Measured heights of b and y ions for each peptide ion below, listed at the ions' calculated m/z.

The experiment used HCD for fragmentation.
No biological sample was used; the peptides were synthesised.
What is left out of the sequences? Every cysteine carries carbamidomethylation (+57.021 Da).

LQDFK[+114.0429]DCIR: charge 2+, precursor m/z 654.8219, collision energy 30
mz=1067.494, h=1.00, id=y7+;
mz=563.261, h=0.35, id=y4+;
mz=242.150, h=0.31, id=b2+;
mz=952.467, h=0.28, id=y6+;
mz=805.398, h=0.25, id=y5+;
mz=448.234, h=0.21, id=y3+;
mz=357.177, h=0.17, id=b3+;
mz=175.119, h=0.14, id=y1+;
mz=476.737, h=0.06, id=y6++;
mz=1195.552, h=0.05, id=y8+;
mz=288.203, h=0.04, id=y2+;
mz=403.203, h=0.04, id=y5++;
mz=534.251, h=0.04, id=y7++;
mz=504.245, h=0.02, id=b4+;
mz=746.383, h=0.02, id=b5+;
mz=861.410, h=0.01, id=b6+

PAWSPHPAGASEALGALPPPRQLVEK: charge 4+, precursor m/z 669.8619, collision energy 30
mz=532.317, h=1.00, id=y9++;
mz=1063.626, h=0.95, id=y9+;
mz=630.294, h=0.44, id=b13++;
mz=169.097, h=0.38, id=b2+;
mz=652.888, h=0.30, id=y12++;
mz=667.709, h=0.30, id=y20+++;
mz=715.347, h=0.28, id=b15++;
mz=676.320, h=0.26, id=b6+;
mz=966.573, h=0.23, id=y8+;
mz=594.775, h=0.18, id=b12++;
mz=1001.060, h=0.18, id=y20++;
mz=750.865, h=0.16, id=b16++;
mz=147.113, h=0.15, id=y1+;
mz=836.783, h=0.13, id=y24+++;
mz=860.462, h=0.13, id=y25+++;
mz=338.664, h=0.11, id=b6++;
mz=709.430, h=0.11, id=y13++;
mz=422.709, h=0.10, id=b8++;
mz=483.790, h=0.10, id=y8++;
mz=588.859, h=0.10, id=y10++;
mz=917.015, h=0.10, id=y18++;
mz=276.155, h=0.08, id=y2+;
mz=442.208, h=0.08, id=b4+;
mz=539.261, h=0.08, id=b5+;
mz=713.395, h=0.08, id=y21+++;
mz=355.176, h=0.07, id=b3+;
mz=486.738, h=0.07, id=b10++;
mz=686.836, h=0.07, id=b14++;
mz=745.746, h=0.07, id=y22+++;
mz=530.254, h=0.05, id=b11++;
mz=624.377, h=0.05, id=y11++;
mz=744.948, h=0.05, id=y14++;
mz=807.407, h=0.05, id=b17++;
mz=809.470, h=0.05, id=y15++;
mz=844.410, h=0.05, id=b8+;
mz=852.986, h=0.05, id=y16++;
mz=869.520, h=0.05, id=y7+;
mz=952.534, h=0.05, id=y19++;
mz=1176.710, h=0.05, id=y10+;
mz=1259.580, h=0.05, id=b13+;
mz=1304.769, h=0.03, id=y12+;
mz=375.224, h=0.02, id=y3+;
mz=774.757, h=0.02, id=y23+++;
mz=972.469, h=0.02, id=b10+;
mz=1059.501, h=0.02, id=b11+;
mz=1188.543, h=0.02, id=b12+

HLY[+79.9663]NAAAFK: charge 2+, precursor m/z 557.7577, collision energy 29
mz=821.334, h=1.00, id=b7+;
mz=147.113, h=0.62, id=y1+;
mz=864.365, h=0.59, id=y7+;
mz=750.297, h=0.58, id=b6+;
mz=294.181, h=0.54, id=y2+;
mz=977.449, h=0.50, id=y8+;
mz=251.150, h=0.39, id=b2+;
mz=968.403, h=0.32, id=b8+;
mz=679.260, h=0.28, id=b5+;
mz=365.218, h=0.23, id=y3+;
mz=375.652, h=0.15, id=b6++;
mz=436.255, h=0.05, id=y4+;
mz=489.228, h=0.05, id=y8++;
mz=494.180, h=0.05, id=b3+;
mz=608.223, h=0.05, id=b4+;
mz=340.134, h=0.04, id=b5++;
mz=621.336, h=0.04, id=y6+